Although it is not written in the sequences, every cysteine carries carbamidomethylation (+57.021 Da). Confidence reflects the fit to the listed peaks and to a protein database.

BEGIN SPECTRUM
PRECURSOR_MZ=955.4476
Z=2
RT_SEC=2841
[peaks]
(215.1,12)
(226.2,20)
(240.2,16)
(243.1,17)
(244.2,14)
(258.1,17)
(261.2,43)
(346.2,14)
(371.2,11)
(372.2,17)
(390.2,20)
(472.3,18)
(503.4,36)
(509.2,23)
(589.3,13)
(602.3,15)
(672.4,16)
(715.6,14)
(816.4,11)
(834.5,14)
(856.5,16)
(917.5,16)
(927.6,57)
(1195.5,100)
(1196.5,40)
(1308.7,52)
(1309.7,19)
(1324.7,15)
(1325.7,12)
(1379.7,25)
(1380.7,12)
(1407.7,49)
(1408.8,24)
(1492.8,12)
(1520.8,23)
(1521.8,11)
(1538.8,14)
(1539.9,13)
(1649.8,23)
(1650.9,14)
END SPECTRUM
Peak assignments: {"261.2": "y2 +NK", "390.2": "y3 +E", "503.4": "y4 +L", "715.6": "y6 +LV", "672.4": "b6", "816.4": "b8 +SG", "917.5": "b9 +T", "1195.5": "b11 +YD", "1308.7": "b12 +L", "1407.7": "b13 +V", "1520.8": "b14 +L", "1649.8": "b15 +E", "372.2": "y3-H2O", "472.3": "a4", "1379.7": "a13", "1492.8": "a14", "1196.5": "b11 M+1", "1309.7": "b12 M+1", "1408.8": "b13 M+1", "1521.8": "b14 M+1", "1650.9": "b15 M+1"}
Rank 1: (+27.99)-EADRGDSGTYDLVLENK
Estimated probability: 50%
Other contenders: another sequence or form (confidence 50%)
Neutral mass: 1908.881 Da

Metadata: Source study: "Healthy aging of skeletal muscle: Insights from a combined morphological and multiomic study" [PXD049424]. The biological source of the sample is Homo sapiens. Recorded for this sample: material: skeletal muscle biopsy; clinical group: healthy (no neuromuscular disorder); extract: whole tissue protein lysate, tryptic digest. Protein cleavage by trypsin. The peptide ions were fragmented by HCD; the mass spectrometer was Orbitrap Fusion Lumos. Fragment tolerance: 0.5 m/z.